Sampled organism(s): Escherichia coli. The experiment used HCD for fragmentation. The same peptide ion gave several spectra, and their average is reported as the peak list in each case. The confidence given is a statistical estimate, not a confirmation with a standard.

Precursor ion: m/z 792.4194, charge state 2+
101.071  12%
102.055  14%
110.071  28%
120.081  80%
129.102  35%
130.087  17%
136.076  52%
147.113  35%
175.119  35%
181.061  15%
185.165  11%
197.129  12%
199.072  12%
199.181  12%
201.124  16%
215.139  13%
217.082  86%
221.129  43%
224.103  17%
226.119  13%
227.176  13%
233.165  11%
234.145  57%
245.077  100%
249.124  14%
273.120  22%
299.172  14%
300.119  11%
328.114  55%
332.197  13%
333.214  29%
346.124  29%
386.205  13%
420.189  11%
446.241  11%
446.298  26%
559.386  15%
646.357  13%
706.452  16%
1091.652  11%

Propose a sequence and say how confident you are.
{"DETFSNALFLLVSK": "almost certain"}

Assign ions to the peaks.
y1 147.113, y2 234.145, y3 333.214, y4 446.298, y5 559.386, y6 706.452, y10 1091.652, b2 245.077, b3 346.124, y1-H2O 129.102, y1-NH3 130.087, b3-H2O 328.114, a2 217.082, int. LL-CO 199.181, int. TF-CO 221.129, int. LL 227.176, int. TF 249.124, int. SNA 273.120, int. NAL 299.172, int. ALF 332.197, int. SNAL 386.205, int. FSNA 420.189, int. NALF 446.241, E immonium 102.055, F immonium 120.081

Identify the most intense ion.
Peak m/z 245.077 -> b2: the first 2 residues (DE), charge 1+.

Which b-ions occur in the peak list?
b2 and b3.

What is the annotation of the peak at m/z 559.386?
The m/z 559.386 peak is y5, meaning the last 5 residues (LLVSK), charge 1+.